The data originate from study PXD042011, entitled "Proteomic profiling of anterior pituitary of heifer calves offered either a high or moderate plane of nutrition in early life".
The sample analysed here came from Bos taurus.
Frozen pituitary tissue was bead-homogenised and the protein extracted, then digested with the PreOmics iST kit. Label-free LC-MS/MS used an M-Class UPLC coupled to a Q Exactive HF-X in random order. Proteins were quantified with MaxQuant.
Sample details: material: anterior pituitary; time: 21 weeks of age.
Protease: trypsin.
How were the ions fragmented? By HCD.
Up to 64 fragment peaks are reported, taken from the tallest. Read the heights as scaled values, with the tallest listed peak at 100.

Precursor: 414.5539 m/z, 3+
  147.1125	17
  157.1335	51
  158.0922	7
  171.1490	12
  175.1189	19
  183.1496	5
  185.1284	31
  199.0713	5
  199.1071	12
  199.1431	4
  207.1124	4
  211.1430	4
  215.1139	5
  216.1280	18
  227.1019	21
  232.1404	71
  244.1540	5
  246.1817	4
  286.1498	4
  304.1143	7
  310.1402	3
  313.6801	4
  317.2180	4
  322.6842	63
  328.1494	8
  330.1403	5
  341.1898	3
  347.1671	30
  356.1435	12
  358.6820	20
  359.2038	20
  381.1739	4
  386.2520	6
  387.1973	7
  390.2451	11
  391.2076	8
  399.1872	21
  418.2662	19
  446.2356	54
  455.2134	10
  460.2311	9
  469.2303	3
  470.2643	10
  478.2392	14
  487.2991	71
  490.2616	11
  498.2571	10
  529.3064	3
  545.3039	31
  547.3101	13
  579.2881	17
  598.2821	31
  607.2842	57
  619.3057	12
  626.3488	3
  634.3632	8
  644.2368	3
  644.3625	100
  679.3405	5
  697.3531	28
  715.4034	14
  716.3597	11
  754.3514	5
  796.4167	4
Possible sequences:
- GGKPEEVVVDGR (99%)
Modifications: none | Calculated mass: 1240.6412 Da | Error: -1.0 ppm | Explained intensity: 33% | Cleavages seen: 6 of 11 | From protein: Collagen alpha-1(XIV) chain (COL14A1, E1BA17) | Location: 400-411 | Organism: Bos taurus | Observed mass: 1240.640 Da | Residues whose order the peaks leave open: G1-E6
Labelled peaks:
  147.1125	17 <unassigned>
  157.1335	51 <unassigned>
  158.0922	7 <y1-NH3>
  171.1490	12 <VV-CO internal>
  175.1189	19 <y1>
  183.1496	5 <unassigned>
  185.1284	31 <unassigned>
  199.0713	5 <unassigned>
  199.1071	12 <PE-CO internal>
  199.1431	4 <VV internal>
  207.1124	4 <unassigned>
  211.1430	4 <unassigned>
  215.1139	5 <y2-NH3>
  216.1280	18 <unassigned>
  227.1019	21 <PE internal>
  232.1404	71 <y2>
  244.1540	5 <unassigned>
  246.1817	4 <unassigned>
  286.1498	4 <unassigned>
  304.1143	7 <unassigned>
  310.1402	3 <unassigned>
  313.6801	4 <unassigned>
  317.2180	4 <unassigned>
  322.6842	63 <unassigned>
  328.1494	8 <unassigned>
  330.1403	5 <y3-NH3>
  341.1898	3 <unassigned>
  347.1671	30 <y3>
  356.1435	12 <PEE internal>
  358.6820	20 <unassigned>
  359.2038	20 <unassigned>
  381.1739	4 <unassigned>
  386.2520	6 <unassigned>
  387.1973	7 <unassigned>
  390.2451	11 <unassigned>
  391.2076	8 <unassigned>
  399.1872	21 <unassigned>
  418.2662	19 <unassigned>
  446.2356	54 <y4>
  455.2134	10 <PEEV internal>
  460.2311	9 <unassigned>
  469.2303	3 <unassigned>
  470.2643	10 <unassigned>
  478.2392	14 <unassigned>
  487.2991	71 <unassigned>
  490.2616	11 <unassigned>
  498.2571	10 <unassigned>
  529.3064	3 <unassigned>
  545.3039	31 <y5>
  547.3101	13 <unassigned>
  579.2881	17 <unassigned>
  598.2821	31 <b6>
  607.2842	57 <unassigned>
  619.3057	12 <unassigned>
  626.3488	3 <unassigned>
  634.3632	8 <unassigned>
  644.2368	3 <unassigned>
  644.3625	100 <unassigned>
  679.3405	5 <b7-H2O>
  697.3531	28 <b7>
  715.4034	14 <unassigned>
  716.3597	11 <unassigned>
  754.3514	5 <unassigned>
  796.4167	4 <b8>